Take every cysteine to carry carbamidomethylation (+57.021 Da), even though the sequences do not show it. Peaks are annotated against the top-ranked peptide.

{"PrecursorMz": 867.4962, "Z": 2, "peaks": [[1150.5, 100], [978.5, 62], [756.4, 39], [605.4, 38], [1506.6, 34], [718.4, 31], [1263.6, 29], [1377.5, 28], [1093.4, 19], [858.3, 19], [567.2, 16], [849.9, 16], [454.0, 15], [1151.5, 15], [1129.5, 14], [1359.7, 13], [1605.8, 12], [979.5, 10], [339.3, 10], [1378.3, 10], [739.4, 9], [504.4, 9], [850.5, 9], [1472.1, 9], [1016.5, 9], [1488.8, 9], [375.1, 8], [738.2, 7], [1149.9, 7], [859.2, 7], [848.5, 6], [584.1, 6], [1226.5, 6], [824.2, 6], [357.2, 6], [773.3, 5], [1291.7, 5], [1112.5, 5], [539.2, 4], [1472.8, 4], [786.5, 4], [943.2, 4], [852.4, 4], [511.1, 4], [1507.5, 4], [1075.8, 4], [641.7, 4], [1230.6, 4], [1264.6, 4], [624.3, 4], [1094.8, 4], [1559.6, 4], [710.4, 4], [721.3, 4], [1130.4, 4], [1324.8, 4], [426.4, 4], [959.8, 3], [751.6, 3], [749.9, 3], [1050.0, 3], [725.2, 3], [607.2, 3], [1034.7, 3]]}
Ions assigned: 375.1 -> y3; 454.0 -> b4-NH3; 504.4 -> y4; 567.2 -> b5-NH3; 605.4 -> y5; 624.3 -> b6-NH3; 718.4 -> y6; 738.2 -> b7-H2O; 739.4 -> b7-NH3; 756.4 -> b7; 852.4 -> b8-NH3; 858.3 -> p-H2O++; 978.5 -> y8; 979.5 -> y8 M+1; 1016.5 -> b9; 1093.4 -> y9; 1112.5 -> b10-NH3; 1129.5 -> b10; 1130.4 -> b10 M+1; 1150.5 -> y10; 1151.5 -> y10 M+1; 1230.6 -> b11; 1263.6 -> y11; 1264.6 -> y11 M+1; 1359.7 -> b12; 1472.8 -> b13; 1488.8 -> y13-H2O; 1506.6 -> y13; 1507.5 -> y13 M+1; 1605.8 -> y14
Best hit: KVENLGDLFITEISR
Match probability: 0.99
Not ruled out: n/a
Modified residues: none | Formula: C77H128N20O25 | Calculated monoisotopic mass: 1732.9359 Da | Precursor mass error: +24.1 ppm | Bonds covered: 11 of 14

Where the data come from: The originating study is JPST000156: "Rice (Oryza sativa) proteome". Organism(s): Oryza sativa. Recorded for this sample: material: undifferentiated cultured cells; extract: tryptic digest; fraction: SCX fraction 5. The digest was prepared with trypsin. Data acquired on LTQ Orbitrap. Fragment masses are of low resolution, good to about 0.5 m/z.